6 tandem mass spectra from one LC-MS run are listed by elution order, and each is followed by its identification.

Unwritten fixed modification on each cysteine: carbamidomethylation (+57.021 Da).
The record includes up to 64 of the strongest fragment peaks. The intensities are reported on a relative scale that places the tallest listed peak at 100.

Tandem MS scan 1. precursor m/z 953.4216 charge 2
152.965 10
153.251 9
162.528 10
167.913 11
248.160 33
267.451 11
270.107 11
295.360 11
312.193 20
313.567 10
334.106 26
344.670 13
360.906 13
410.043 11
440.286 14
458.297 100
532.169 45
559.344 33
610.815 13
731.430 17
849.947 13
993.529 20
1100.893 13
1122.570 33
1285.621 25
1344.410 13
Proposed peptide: ESAM[Oxidation]DAYEDFTATPLTK [probable]
Modifications: oxidation on M4
Peak assignments:
152.965 10 = unknown
153.251 9 = unknown
162.528 10 = unknown
167.913 11 = unknown
248.160 33 = y2
267.451 11 = unknown
270.107 11 = b3-H2O
295.360 11 = unknown
312.193 20 = TPL internal
313.567 10 = unknown
334.106 26 = AM[Oxidation]D internal
344.670 13 = unknown
360.906 13 = unknown
410.043 11 = unknown
440.286 14 = y4-H2O
458.297 100 = y4
532.169 45 = b5-H2O
559.344 33 = y5
610.815 13 = unknown
731.430 17 = y7
849.947 13 = unknown
993.529 20 = y9
1100.893 13 = unknown
1122.570 33 = y10
1285.621 25 = y11
1344.410 13 = unknown

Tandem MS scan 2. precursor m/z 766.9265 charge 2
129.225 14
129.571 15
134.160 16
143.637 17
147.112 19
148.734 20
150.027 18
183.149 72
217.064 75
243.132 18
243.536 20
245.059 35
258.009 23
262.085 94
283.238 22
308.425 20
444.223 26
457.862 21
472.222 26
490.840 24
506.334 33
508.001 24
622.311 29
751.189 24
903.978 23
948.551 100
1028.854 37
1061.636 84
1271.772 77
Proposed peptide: M[Oxidation]NPILSQNLFLVK [probable]
Modifications: oxidation on M1
Peak assignments:
129.225 14 = unknown
129.571 15 = unknown
134.160 16 = unknown
143.637 17 = unknown
147.112 19 = y1
148.734 20 = unknown
150.027 18 = unknown
183.149 72 = unknown
217.064 75 = unknown
243.132 18 = unknown
243.536 20 = unknown
245.059 35 = b2-NH3
258.009 23 = unknown
262.085 94 = b2
283.238 22 = unknown
308.425 20 = unknown
444.223 26 = unknown
457.862 21 = unknown
472.222 26 = b4
490.840 24 = unknown
506.334 33 = y4
508.001 24 = unknown
622.311 29 = unknown
751.189 24 = unknown
903.978 23 = unknown
948.551 100 = y8
1028.854 37 = unknown
1061.636 84 = y9
1271.772 77 = y11

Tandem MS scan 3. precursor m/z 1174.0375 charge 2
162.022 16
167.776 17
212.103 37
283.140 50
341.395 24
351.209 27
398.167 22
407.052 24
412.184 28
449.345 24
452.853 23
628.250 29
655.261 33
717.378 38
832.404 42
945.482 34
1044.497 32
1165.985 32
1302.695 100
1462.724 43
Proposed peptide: TEDPNAEQCPFLIDEDNVLK [probable]
Modifications: only the fixed ones
Peak assignments:
162.022 16 = unknown
167.776 17 = unknown
212.103 37 = PN internal
283.140 50 = PNA internal
341.395 24 = unknown
351.209 27 = unknown
398.167 22 = DPNA internal
407.052 24 = unknown
412.184 28 = PNAE internal
449.345 24 = unknown
452.853 23 = unknown
628.250 29 = unknown
655.261 33 = unknown
717.378 38 = y6
832.404 42 = y7
945.482 34 = y8
1044.497 32 = unknown
1165.985 32 = unknown
1302.695 100 = y11
1462.724 43 = y12

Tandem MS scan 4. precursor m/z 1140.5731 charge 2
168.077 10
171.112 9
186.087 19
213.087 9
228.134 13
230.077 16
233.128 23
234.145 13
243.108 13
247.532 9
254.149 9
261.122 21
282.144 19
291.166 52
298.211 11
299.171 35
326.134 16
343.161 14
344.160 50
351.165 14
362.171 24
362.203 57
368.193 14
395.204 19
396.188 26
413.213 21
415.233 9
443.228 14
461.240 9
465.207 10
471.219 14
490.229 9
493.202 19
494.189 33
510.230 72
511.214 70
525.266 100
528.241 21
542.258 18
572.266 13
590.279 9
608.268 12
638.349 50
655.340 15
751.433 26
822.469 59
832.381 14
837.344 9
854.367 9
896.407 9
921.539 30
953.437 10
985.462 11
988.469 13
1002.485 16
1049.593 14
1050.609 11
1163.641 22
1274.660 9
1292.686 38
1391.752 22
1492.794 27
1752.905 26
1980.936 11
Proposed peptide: QGLNDPYTVENQVAIIYAGSK [confident]
Modifications: none
Peak assignments:
168.077 10 = b2-H2O
171.112 9 = GL internal
186.087 19 = b2
213.087 9 = DP internal
228.134 13 = LN internal
230.077 16 = ND internal
233.128 23 = PY-CO internal
234.145 13 = y2
243.108 13 = NQ internal
247.532 9 = unknown
254.149 9 = unknown
261.122 21 = PY internal
282.144 19 = b3-NH3
291.166 52 = y3
298.211 11 = AII internal
299.171 35 = b3
326.134 16 = unknown
343.161 14 = LND internal
344.160 50 = PYT-H2O internal
351.165 14 = unknown
362.171 24 = PYT internal
362.203 57 = y4
368.193 14 = unknown
395.204 19 = b4-H2O
396.188 26 = b4-NH3
413.213 21 = b4
415.233 9 = unknown
443.228 14 = unknown
461.240 9 = PYTV internal
465.207 10 = unknown
471.219 14 = VENQ internal
490.229 9 = unknown
493.202 19 = unknown
494.189 33 = unknown
510.230 72 = b5-H2O
511.214 70 = b5-NH3
525.266 100 = y5
528.241 21 = b5
542.258 18 = unknown
572.266 13 = unknown
590.279 9 = PYTVE internal
608.268 12 = b6-NH3
638.349 50 = y6
655.340 15 = unknown
751.433 26 = y7
822.469 59 = y8
832.381 14 = unknown
837.344 9 = unknown
854.367 9 = unknown
896.407 9 = unknown
921.539 30 = y9
953.437 10 = unknown
985.462 11 = unknown
988.469 13 = b9
1002.485 16 = unknown
1049.593 14 = y10
1050.609 11 = unknown
1163.641 22 = y11
1274.660 9 = y12-H2O
1292.686 38 = y12
1391.752 22 = y13
1492.794 27 = y14
1752.905 26 = y16
1980.936 11 = unknown

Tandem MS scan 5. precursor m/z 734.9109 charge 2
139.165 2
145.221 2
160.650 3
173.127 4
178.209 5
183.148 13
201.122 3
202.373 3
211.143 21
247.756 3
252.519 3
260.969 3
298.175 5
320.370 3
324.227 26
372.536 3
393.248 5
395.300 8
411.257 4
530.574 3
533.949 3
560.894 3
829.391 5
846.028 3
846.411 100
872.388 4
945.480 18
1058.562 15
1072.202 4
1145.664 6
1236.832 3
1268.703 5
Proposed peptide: SLPLLVPMSEVAGR [probable]
Modifications: none
Peak assignments:
139.165 2 = unknown
145.221 2 = unknown
160.650 3 = unknown
173.127 4 = a2
178.209 5 = unknown
183.148 13 = LP-CO internal
201.122 3 = b2
202.373 3 = unknown
211.143 21 = LP internal
247.756 3 = unknown
252.519 3 = unknown
260.969 3 = unknown
298.175 5 = b3
320.370 3 = unknown
324.227 26 = LPL internal
372.536 3 = unknown
393.248 5 = b4-H2O
395.300 8 = unknown
411.257 4 = b4
530.574 3 = unknown
533.949 3 = unknown
560.894 3 = unknown
829.391 5 = y8-NH3
846.028 3 = unknown
846.411 100 = y8
872.388 4 = unknown
945.480 18 = y9
1058.562 15 = y10
1072.202 4 = unknown
1145.664 6 = unknown
1236.832 3 = unknown
1268.703 5 = y12

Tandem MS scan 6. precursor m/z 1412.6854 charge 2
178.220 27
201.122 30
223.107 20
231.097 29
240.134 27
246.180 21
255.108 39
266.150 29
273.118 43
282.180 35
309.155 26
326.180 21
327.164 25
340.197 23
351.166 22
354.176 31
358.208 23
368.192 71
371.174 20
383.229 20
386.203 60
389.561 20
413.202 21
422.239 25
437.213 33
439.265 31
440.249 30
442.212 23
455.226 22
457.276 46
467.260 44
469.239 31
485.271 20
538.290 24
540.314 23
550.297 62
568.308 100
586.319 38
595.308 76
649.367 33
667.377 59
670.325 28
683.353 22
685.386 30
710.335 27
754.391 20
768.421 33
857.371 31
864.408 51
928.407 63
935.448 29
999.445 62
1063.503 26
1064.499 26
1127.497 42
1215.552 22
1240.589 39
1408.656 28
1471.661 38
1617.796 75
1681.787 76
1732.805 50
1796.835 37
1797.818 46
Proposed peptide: GAGSIVTVTEIDPICALQAAM[Oxidation]DGYEVK [confident]
Modifications: oxidation on M21
Peak assignments:
178.220 27 = unknown
201.122 30 = SI internal
223.107 20 = unknown
231.097 29 = TE internal
240.134 27 = unknown
246.180 21 = y2
255.108 39 = b4-H2O
266.150 29 = unknown
273.118 43 = b4
282.180 35 = unknown
309.155 26 = unknown
326.180 21 = unknown
327.164 25 = unknown
340.197 23 = unknown
351.166 22 = unknown
354.176 31 = unknown
358.208 23 = a5
368.192 71 = b5-H2O
371.174 20 = PIC internal
383.229 20 = unknown
386.203 60 = b5
389.561 20 = unknown
413.202 21 = unknown
422.239 25 = unknown
437.213 33 = unknown
439.265 31 = unknown
440.249 30 = unknown
442.212 23 = PICA internal
455.226 22 = unknown
457.276 46 = a6
467.260 44 = b6-H2O
469.239 31 = unknown
485.271 20 = b6
538.290 24 = y4
540.314 23 = unknown
550.297 62 = unknown
568.308 100 = b7-H2O
586.319 38 = b7
595.308 76 = y5
649.367 33 = unknown
667.377 59 = b8-H2O
670.325 28 = unknown
683.353 22 = PICALQ internal
685.386 30 = b8
710.335 27 = y6
754.391 20 = unknown
768.421 33 = b9-H2O
857.371 31 = y7
864.408 51 = y8-CH4SO
928.407 63 = y8
935.448 29 = y9-CH4SO
999.445 62 = y9
1063.503 26 = y10-CH4SO
1064.499 26 = y10-CH4SO+i
1127.497 42 = y10
1215.552 22 = unknown
1240.589 39 = y11
1408.656 28 = unknown
1471.661 38 = y13
1617.796 75 = y15-CH4SO
1681.787 76 = y15
1732.805 50 = unknown
1796.835 37 = y16
1797.818 46 = unknown

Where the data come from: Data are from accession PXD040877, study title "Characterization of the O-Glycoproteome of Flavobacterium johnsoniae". The sample under study is from Flavobacterium johnsoniae UW101. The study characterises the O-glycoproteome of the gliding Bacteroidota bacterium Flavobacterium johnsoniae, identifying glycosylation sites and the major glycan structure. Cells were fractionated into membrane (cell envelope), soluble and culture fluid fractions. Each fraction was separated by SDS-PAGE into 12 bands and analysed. Sample details: strain: UW101; extract: SDS-PAGE gel bands, trypsin digest. Digestion enzyme: trypsin. Analysis was carried out on Orbitrap Fusion Lumos.